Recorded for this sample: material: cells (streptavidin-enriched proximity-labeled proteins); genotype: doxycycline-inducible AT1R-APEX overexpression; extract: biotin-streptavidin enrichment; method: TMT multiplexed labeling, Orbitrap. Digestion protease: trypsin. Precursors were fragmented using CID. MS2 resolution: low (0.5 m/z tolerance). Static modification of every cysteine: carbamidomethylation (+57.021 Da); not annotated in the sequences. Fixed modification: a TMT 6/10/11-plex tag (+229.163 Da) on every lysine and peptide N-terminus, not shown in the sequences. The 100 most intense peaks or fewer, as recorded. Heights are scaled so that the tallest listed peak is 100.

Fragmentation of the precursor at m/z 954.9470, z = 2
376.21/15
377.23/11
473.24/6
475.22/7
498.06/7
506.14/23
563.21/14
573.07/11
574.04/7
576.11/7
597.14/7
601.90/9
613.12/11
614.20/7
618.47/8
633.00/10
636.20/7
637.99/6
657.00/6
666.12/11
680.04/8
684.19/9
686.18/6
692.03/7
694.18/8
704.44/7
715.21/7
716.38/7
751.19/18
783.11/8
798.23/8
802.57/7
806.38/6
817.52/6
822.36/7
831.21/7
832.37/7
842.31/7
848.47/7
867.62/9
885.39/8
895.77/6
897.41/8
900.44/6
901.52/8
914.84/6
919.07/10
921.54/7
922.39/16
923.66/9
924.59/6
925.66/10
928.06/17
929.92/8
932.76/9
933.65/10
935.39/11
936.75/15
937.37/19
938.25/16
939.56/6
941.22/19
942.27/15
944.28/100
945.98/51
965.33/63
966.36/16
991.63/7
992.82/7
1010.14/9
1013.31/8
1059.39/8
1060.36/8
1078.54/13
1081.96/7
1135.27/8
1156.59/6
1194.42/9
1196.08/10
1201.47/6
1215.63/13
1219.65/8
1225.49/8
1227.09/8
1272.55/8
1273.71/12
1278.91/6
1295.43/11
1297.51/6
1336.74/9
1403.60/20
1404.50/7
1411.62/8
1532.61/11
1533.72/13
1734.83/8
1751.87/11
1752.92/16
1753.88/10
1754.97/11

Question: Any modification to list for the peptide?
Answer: No modifications to list.

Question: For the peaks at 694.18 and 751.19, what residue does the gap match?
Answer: The residue mass of glycine (G) is 57.02, which matches the gap of 57.01.

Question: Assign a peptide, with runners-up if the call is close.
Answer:
- FEGMGVDLFGECYR - 99%

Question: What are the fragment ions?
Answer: 944.28 -> y7; 965.33 -> b7; 945.98 -> prec-H2O(2+); 506.14 -> b2; 1403.60 -> y12; 751.19 -> b5; 966.36 -> b7 M+1; 563.21 -> b3; 1215.63 -> y10; 1078.54 -> b8; 1532.61 -> y13; 666.12 -> y5-H2O or a4; 684.19 -> y5; 1059.39 -> y8; 1225.49 -> b9; 694.18 -> b4; 1734.83 -> b13; 1411.62 -> b11; 831.21 -> y6; 822.36 -> a6; 1404.50 -> y12 M+1; 498.06 -> y3

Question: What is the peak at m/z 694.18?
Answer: The signal at m/z 694.18 corresponds to b4, namely the first 4 residues (FEGM), charge 1+.

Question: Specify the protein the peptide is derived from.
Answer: Transient receptor potential cation channel subfamily M member 4 (TRPM4, Q8TD43), residues 619 to 632.

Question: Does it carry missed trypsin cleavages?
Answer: No missed sites.